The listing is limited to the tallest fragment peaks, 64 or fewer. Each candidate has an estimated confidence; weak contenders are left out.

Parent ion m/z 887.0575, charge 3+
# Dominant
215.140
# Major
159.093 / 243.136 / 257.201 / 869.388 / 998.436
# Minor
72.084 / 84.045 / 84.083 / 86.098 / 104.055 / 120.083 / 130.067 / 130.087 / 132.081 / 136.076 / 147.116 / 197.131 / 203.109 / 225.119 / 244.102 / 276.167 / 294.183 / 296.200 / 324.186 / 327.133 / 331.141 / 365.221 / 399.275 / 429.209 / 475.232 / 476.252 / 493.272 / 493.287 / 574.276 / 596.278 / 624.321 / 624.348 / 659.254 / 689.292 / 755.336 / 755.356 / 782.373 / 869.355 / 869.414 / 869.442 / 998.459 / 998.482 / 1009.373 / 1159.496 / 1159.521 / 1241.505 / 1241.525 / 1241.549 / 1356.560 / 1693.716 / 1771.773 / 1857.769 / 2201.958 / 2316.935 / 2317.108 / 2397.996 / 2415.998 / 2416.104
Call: ELVDDGTAKTDASDGWENMMQAFK - 90%
PTMs: none | Monoisotopic mass: 2658.1578 Da | Precursor mass error: -2.7 ppm | Matched intensity: 52% | Bonds covered: 11 of 23 | Species: Streptomyces globisporus | Measured neutral mass: 2658.151 Da
Peak annotations:
y2	294.18
y3	365.22
y4	493.27
y5	624.32
y6	755.36
y7	869.39
y8	998.44
y10	1241.55
y11	1356.56
y21(2+)	1159.50
b2	243.14
y1-17	130.09
y4-17	476.25
b2-18	225.12
b3-18	324.19
a2	215.14
imm E-18	84.05
imm L/I	86.10
imm M	104.06
imm F	120.08
imm W	159.09

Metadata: The sample was taken from Streptomyces globisporus. Sample conditions: material: mycelium; setting: rhizosphere isolate of wild medicinal plants; medium: ISP-4 broth; time: 3 days growth; extract: intracellular proteins, tryptic digest. Cleaved with trypsin. The data come from TripleTOF 5600.